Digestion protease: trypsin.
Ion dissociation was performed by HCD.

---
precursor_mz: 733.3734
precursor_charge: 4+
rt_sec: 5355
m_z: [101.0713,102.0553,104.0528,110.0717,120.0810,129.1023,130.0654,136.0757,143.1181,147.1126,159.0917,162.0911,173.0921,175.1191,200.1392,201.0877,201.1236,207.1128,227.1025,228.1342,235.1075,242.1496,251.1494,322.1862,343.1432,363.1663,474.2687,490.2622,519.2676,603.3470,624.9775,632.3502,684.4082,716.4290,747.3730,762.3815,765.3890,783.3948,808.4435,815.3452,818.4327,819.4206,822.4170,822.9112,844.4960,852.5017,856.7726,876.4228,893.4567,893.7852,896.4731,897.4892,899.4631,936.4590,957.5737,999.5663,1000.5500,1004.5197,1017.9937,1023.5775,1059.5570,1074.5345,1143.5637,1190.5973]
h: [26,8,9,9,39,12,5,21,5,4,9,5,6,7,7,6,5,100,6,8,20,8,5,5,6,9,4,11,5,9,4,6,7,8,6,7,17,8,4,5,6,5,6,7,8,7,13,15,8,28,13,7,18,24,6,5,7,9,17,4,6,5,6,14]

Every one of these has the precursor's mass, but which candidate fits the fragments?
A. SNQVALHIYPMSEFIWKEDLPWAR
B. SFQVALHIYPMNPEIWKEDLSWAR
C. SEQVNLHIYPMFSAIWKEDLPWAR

Option: B; peptide: SFQVALHIYPMNPEIWKEDLSWAR. The b and y ions that match come to 1 for A, 18 for B and 1 for C.

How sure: 99%
Peak labels:
m/z 175.1191: y1
m/z 519.2676: y4
m/z 632.3502: y5
m/z 747.3730: y6
m/z 876.4228: y7
m/z 1004.5197: y8
m/z 1190.5973: y9
m/z 765.3890: y12(2+)
m/z 822.4170: y13(2+)
m/z 936.4590: y15(2+)
m/z 1017.9937: y16(2+)
m/z 1074.5345: y17(2+)
m/z 762.3815: y18(3+)
m/z 856.7726: y21(3+)
m/z 899.4631: y22(3+)
m/z 235.1075: b2
m/z 363.1663: b3
m/z 1059.5570: b9
m/z 207.1128: a2
m/z 200.1392: internal QV-CO
m/z 201.1236: internal LS
m/z 227.1025: internal PE
m/z 228.1342: internal QV
m/z 251.1494: internal LH
m/z 322.1862: internal ALH
m/z 343.1432: internal PMN
m/z 101.0713: immonium Q
m/z 102.0553: immonium E
m/z 104.0528: immonium M
m/z 110.0717: immonium H
m/z 120.0810: immonium F
m/z 136.0757: immonium Y
m/z 159.0917: immonium W
m/z 822.9112: y13(2+)+i